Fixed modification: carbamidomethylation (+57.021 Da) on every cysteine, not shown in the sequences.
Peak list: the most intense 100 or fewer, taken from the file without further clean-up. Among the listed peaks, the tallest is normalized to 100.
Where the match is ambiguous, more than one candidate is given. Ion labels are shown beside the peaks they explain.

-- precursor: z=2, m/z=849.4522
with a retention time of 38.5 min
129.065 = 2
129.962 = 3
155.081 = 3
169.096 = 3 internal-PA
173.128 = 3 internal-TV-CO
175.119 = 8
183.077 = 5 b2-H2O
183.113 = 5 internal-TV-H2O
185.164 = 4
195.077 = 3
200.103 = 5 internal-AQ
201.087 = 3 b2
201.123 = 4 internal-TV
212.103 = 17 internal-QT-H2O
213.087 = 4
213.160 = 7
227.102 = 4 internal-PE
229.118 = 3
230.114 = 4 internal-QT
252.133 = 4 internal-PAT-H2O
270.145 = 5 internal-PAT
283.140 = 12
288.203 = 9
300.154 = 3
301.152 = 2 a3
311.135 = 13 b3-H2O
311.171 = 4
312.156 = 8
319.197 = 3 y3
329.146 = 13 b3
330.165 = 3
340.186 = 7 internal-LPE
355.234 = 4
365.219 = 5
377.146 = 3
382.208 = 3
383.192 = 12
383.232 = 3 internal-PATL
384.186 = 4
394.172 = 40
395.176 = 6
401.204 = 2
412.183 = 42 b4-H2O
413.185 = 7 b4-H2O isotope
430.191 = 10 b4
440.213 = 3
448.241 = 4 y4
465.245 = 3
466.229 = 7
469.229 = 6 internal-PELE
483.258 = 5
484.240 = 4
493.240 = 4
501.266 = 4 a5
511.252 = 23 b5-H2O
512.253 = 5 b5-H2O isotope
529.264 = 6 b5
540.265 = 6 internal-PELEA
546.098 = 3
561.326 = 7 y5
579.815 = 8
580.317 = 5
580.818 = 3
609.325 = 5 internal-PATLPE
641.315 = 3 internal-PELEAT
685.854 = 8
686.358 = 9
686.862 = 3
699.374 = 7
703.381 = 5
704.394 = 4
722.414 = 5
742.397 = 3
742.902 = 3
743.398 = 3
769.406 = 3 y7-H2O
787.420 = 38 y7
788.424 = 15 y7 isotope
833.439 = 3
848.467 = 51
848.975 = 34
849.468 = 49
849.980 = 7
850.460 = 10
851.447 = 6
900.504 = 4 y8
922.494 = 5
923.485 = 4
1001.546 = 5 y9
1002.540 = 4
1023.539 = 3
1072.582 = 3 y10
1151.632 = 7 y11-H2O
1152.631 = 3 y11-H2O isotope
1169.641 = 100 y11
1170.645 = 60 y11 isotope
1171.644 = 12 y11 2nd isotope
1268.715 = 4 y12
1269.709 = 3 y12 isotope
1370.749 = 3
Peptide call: EAQTVPATLPELEATK [99%]
Error: +0.9 ppm
Explained intensity: 53%
Observed mass: 1696.890 Da
Residues the ladder does not order: E1-A2, P10-E11, A14-K16

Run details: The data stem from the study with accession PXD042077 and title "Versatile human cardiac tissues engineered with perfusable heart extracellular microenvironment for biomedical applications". The biological material was derived from Sus scrofa domesticus. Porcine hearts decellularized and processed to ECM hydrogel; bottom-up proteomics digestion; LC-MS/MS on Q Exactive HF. The sample was digested using trypsin. Measured on Q Exactive HF (HCD).